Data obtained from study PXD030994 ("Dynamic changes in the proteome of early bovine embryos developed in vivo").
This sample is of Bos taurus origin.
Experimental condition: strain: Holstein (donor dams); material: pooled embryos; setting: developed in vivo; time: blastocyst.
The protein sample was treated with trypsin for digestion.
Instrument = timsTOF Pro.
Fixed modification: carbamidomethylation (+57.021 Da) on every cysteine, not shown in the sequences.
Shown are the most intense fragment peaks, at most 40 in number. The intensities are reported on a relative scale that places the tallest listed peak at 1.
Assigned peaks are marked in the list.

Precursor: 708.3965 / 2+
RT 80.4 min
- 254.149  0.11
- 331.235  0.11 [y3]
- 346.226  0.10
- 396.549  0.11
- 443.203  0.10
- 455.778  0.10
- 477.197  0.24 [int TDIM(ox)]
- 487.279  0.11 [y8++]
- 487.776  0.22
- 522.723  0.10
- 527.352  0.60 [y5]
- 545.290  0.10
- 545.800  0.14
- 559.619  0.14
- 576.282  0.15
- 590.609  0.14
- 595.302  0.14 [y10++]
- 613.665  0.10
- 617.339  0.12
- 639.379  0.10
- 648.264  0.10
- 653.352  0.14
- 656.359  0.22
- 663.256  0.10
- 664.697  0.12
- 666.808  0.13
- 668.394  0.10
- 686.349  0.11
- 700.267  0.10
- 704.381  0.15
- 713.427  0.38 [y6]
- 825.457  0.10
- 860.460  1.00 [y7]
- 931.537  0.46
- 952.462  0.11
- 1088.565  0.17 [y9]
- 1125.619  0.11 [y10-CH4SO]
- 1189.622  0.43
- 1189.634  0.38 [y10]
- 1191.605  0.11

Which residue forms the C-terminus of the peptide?
It is lysine (K).

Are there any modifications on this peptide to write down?
Yes. To report: oxidation on M6.

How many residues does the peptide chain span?
12 amino acid residues.

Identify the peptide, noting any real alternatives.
{"ILTDIM(ox)WPVIAK": "99%"}

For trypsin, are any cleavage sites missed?
None were missed.

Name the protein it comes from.
Bifunctional coenzyme A synthase (COASY, E1BEL9), residues 438 to 449.

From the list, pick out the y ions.
y3, y5, y6, y7, y8, y9 and y10.